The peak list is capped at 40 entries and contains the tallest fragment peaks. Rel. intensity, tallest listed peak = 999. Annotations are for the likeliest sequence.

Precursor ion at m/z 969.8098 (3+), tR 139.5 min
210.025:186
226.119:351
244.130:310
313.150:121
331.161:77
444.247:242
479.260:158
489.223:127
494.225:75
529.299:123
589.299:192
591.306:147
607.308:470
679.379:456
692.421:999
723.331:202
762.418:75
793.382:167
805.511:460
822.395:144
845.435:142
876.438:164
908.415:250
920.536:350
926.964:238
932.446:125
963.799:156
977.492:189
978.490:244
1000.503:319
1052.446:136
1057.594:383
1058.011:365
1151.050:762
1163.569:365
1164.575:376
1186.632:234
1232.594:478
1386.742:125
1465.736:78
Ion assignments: 692.421 y6; 805.511 y7; 920.536 y8; 1057.594 y9; 529.299 y9^2+; 1186.632 y10; 1386.742 y12; 845.435 y15^2+; 926.964 y16^2+; 1000.503 y17^2+; 1058.011 y18^2+; 1151.050 y19^2+; 1232.594 y20^2+; 444.247 b4; 607.308 b5; 793.382 b6; 908.415 b7; 589.299 b5-H2O; 963.799 precursor-H2O^3+; 244.130 int. DK; 313.150 int. SDK-H2O; 331.161 int. SDK; 494.225 int. SDKY
Putative peptide: ISDKYWDFYSSESLEHDLPGHLLR - probable, 90%
Formula: C133H191N33O41
Bond coverage: 12 of 23
Order not shown by the fragments: I1-K4, S10-E12, S13-L14, P19-R24

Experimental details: The sample was obtained from Arabidopsis thaliana. Recorded for this sample: strain: Col-0; material: flower buds. The peptides result from digestion with trypsin. Instrument for these spectra: Q Exactive.